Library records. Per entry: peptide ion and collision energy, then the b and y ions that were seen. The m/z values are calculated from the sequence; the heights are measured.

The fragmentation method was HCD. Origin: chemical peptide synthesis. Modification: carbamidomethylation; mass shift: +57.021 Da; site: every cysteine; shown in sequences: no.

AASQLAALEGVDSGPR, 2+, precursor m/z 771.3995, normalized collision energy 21
143.081: 30 = b2
230.114: 30 = b3
272.172: 70 = y2
329.193: 170 = y3
358.172: 160 = b4
416.225: 180 = y4
471.256: 519 = b5
531.252: 360 = y5
542.293: 470 = b6
592.817: 20 = y12^2
613.330: 430 = b7
630.321: 140 = y6
656.846: 80 = y13^2
687.342: 999 = y7
700.362: 160 = y14^2
726.414: 420 = b8
816.385: 849 = y8
855.457: 380 = b9
912.479: 80 = b10
929.469: 609 = y9
1000.506: 749 = y10
1011.547: 120 = b11
1071.543: 759 = y11
1126.574: 40 = b12
1184.627: 200 = y12
1213.606: 40 = b13
1270.627: 10 = b14

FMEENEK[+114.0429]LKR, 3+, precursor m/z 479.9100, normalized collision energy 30
175.119: 160 = y1
279.116: 70 = b2
303.214: 80 = y2
329.722: 10 = y4^2
394.243: 30 = y5^2
416.298: 90 = y3
451.264: 170 = y6^2
515.786: 190 = y7^2
580.307: 999 = y8^2
645.827: 819 = y9^2
658.436: 80 = y4
787.478: 60 = y5
901.521: 80 = y6
1030.564: 40 = y7
1159.607: 20 = y8

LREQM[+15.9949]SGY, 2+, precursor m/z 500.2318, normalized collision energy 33
182.081: 999 = y1
239.103: 420 = y2
264.150: 40 = b4^2
270.192: 80 = b2
326.135: 70 = y3
337.668: 130 = b5^2
399.235: 80 = b3
409.695: 30 = b7^2
443.690: 30 = y7^2
527.294: 500 = b4
674.329: 330 = b5
761.361: 240 = b6
818.383: 569 = b7
886.372: 50 = y7

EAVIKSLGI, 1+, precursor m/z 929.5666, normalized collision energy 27
300.155: 999 = b3
413.239: 529 = b4
517.334: 619 = y5
541.334: 220 = b5
628.366: 649 = b6
630.419: 430 = y6
741.451: 619 = b7
798.472: 350 = b8

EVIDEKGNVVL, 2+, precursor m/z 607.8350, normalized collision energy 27
132.102: 250 = y1
229.118: 559 = b2
231.170: 400 = y2
342.202: 40 = b3
443.219: 80 = b8^2
457.229: 50 = b4
492.753: 270 = b9^2
501.303: 30 = y5
542.288: 50 = b10^2
586.272: 60 = b5
629.398: 80 = y6
714.367: 60 = b6
758.441: 100 = y7
873.468: 420 = y8
885.431: 230 = b8
984.500: 999 = b9
986.552: 699 = y9
1083.568: 120 = b10
1085.620: 90 = y10

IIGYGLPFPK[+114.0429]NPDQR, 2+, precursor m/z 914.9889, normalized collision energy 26
175.119: 20 = y1
227.175: 30 = b2
284.197: 40 = b3
303.178: 100 = y2
447.260: 20 = b4
484.749: 40 = y7^2
504.282: 250 = b5
515.257: 90 = y4
606.810: 280 = y9^2
617.366: 160 = b6
629.300: 60 = y5
663.352: 40 = y10^2
691.862: 50 = y11^2
714.419: 20 = b7
773.394: 50 = y12^2
801.905: 150 = y13^2
858.447: 40 = y14^2
861.487: 70 = b8
871.438: 20 = y6
968.491: 340 = y7
1115.559: 40 = y8
1200.678: 30 = b10
1212.612: 999 = y9
1314.720: 40 = b11
1325.696: 30 = y10
1382.718: 90 = y11
1526.800: 20 = b13
1602.802: 30 = y13

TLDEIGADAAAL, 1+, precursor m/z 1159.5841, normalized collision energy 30
215.139: 350 = b2
330.166: 559 = b3
459.209: 999 = b4
572.293: 250 = b5
629.314: 100 = b6
700.351: 120 = b7
701.383: 60 = y8
815.378: 260 = b8
886.415: 240 = b9
957.452: 180 = b10
1028.490: 90 = b11

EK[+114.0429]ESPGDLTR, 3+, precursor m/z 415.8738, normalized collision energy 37
175.119: 490 = y1
276.167: 370 = y2
329.680: 140 = y6^2
343.161: 30 = b5^2
372.188: 90 = b2
389.251: 769 = y3
501.230: 70 = b3
504.278: 440 = y4
561.299: 999 = y5
588.262: 40 = b4
658.352: 320 = y6
745.384: 40 = y7
874.427: 20 = y8

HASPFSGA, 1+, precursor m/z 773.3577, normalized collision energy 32
209.103: 999 = b2
234.108: 100 = y3
296.135: 849 = b3
381.177: 150 = y4
478.230: 989 = y5
540.257: 170 = b5
565.262: 649 = y6
684.310: 100 = b7

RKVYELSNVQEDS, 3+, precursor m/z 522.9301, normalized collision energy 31
106.050: 569 = y1
221.077: 519 = y2
350.119: 60 = y3
384.272: 90 = b3
395.235: 100 = b6^2
438.751: 100 = b7^2
495.772: 999 = b8^2
545.306: 569 = b9^2
547.335: 90 = b4
609.336: 240 = b10^2
673.857: 90 = b11^2
676.378: 230 = b5
731.370: 90 = b12^2
789.462: 160 = b6
876.494: 150 = b7
990.537: 390 = b8
1089.605: 200 = b9